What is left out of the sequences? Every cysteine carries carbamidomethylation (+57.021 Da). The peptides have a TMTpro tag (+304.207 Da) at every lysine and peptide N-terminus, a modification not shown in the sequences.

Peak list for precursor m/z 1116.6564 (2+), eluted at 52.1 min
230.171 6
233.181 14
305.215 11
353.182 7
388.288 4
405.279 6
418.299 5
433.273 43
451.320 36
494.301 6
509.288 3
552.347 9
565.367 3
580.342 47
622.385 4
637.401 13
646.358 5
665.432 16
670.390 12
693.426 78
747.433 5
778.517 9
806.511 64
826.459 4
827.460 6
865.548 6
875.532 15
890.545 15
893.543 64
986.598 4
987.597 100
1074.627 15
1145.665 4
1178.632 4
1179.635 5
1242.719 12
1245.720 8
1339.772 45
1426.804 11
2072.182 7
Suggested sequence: QFLISPPASPPVGWK
Estimated confidence: 99%
Mods: only the fixed ones; Precursor error: +0.8 ppm; Cleavages seen: 12 of 14; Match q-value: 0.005; Stretches of unproven order: P11-G13
Peak labels: y1 = 451.32 | y2 = 637.40 | y5 = 890.55 | y6 = 987.60 | y7 = 1074.63 | y8 = 1145.67 | y9 = 1242.72 | y10 = 1339.77 | y10(2+) = 670.39 | y11 = 1426.80 | b1 = 433.27 | b2 = 580.34 | b3 = 693.43 | b4 = 806.51 | b5 = 893.54 | b9 = 1245.72 | b5-H2O = 875.53 | a1 = 405.28 | a2 = 552.35 | a3 = 665.43 | a4 = 778.52 | a5 = 865.55 | int. SPPA = 353.18 | tag ion = 305.22

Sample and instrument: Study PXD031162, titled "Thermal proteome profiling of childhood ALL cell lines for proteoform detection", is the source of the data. Source organism: Homo sapiens. The sample: material: cells; health: childhood B cell precursor acute lymphoblastic leukemia; extract: soluble protein after heat treatment; fraction: 56. The protein sample was treated with trypsin for digestion. Data were collected with HCD fragmentation on Q Exactive HF.